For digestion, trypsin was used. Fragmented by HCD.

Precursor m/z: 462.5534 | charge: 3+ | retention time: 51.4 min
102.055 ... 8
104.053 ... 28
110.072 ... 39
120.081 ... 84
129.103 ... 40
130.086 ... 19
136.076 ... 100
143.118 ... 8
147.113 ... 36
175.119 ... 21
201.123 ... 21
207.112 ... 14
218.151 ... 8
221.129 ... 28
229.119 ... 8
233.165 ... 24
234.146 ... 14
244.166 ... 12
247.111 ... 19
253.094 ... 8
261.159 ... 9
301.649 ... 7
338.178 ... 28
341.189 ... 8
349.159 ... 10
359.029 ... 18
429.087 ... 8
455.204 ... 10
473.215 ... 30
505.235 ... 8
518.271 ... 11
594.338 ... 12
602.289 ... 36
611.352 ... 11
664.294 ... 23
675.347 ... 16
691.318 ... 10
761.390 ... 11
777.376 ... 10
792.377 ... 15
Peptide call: HSTFPVDPNTDR
Confidence: 0.80
Alternatives: another sequence or form (0.20)
Peak annotations: imm(H) at 110.072 | imm(F) at 120.081 | y1 at 175.119 | y5++ at 301.649 | b4-H2O at 455.204 | b4 at 473.215 | y4 at 505.235 | y5 at 602.289